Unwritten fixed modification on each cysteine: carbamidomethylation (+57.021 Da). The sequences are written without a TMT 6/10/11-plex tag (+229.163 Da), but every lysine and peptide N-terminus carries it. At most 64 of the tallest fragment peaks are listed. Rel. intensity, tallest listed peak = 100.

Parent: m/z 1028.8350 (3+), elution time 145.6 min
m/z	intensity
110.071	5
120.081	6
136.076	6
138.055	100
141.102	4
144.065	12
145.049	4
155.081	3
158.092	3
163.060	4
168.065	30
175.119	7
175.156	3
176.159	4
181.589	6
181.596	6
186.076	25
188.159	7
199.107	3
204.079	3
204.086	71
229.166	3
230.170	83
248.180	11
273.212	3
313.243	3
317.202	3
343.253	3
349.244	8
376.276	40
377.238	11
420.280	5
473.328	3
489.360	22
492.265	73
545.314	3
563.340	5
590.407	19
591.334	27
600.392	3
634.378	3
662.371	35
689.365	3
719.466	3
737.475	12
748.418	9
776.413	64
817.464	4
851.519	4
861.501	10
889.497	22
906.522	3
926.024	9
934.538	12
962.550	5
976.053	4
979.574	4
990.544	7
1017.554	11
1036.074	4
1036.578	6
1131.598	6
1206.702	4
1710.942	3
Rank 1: FDVANIQN[Glycan:HexNAc2Hex5]FTLK
ID confidence: highly likely, 90%
Molecular formula: C127[13C]8H216N20[15N]2O58
Mass error: -0.2 ppm
Backbone bonds with an ion: 11 of 11
Neutral mass: 3083.483 Da
Residues whose order the peaks leave open: none
Fragment matches: imm. F at 120.081; ox HexNAc fragment at 138.055; ox HexNAc fragment at 144.065; ox HexNAc-2H2O at 168.065; ox HexNAc-H2O at 186.076; ox HexNAc at 204.086; cleaved tag at 230.170; a1 at 349.244; y1 at 376.276; b1 at 377.238; y2 at 489.360; b2 at 492.265; a3 at 563.340; y3 at 590.407; b3 at 591.334; a4 at 634.378; b4 at 662.371; y4-H2O at 719.466; y4 at 737.475; a5 at 748.418; b5 at 776.413; y5 at 851.519; a6 at 861.501; b6 at 889.497; Y0++ at 934.538; y6-NH3 at 962.550; y6 at 979.574; b7 at 1017.554; Y1++ at 1036.074; Y1++ isotope at 1036.578; b8 at 1131.598; y8 at 1206.702

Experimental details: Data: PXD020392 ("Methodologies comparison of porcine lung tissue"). The sample was taken from Sus scrofa domesticus. Sample details: material: lung tissue; tmt mix: control and hydrogen sulfide inhalation lung samples; fraction: fraction 4. Enzyme: trypsin. Instrument: Orbitrap Fusion Lumos, HCD.